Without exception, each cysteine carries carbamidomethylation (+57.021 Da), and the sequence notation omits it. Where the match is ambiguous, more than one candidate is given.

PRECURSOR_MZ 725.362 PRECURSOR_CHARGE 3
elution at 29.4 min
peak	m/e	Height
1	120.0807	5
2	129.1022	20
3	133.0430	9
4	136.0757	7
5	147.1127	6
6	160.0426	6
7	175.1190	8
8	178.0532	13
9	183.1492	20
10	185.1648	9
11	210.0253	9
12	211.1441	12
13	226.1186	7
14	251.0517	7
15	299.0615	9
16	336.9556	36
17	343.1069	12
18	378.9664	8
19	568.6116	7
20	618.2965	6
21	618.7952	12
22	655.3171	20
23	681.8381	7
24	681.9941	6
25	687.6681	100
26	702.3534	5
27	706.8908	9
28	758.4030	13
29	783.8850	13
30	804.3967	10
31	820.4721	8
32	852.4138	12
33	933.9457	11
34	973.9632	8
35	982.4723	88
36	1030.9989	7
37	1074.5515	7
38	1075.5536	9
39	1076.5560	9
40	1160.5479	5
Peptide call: IPPYHYIHVLDQNSNVSR with a sodium ion in place of a proton (+21.982 Da); the site is not settled
Confidence in the match: 0.40
Measured neutral mass: 2173.064 Da
Fragment ions: 136.0757 is imm Y; 175.1190 is y1; 183.1492 is a2; 211.1441 is b2; 655.3171 is y16+++; 687.6681 is y17+++; 702.3534 is y12++; 783.8850 is y13++; 804.3967 is y7; 852.4138 is y14++; 933.9457 is y15++; 973.9632 is y16-NH3++; 982.4723 is y16++; 1030.9989 is y17++

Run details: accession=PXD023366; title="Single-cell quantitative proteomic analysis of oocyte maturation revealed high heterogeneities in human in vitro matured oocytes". Species of origin: Homo sapiens. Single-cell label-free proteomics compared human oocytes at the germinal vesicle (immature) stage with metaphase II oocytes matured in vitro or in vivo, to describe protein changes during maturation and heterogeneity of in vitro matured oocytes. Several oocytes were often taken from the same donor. Experimental condition: material: oocyte (single cell); time: germinal vesicle stage; treatment: none (immature). The peptides result from digestion with trypsin. Which instrument and fragmentation? Q Exactive HF and HCD.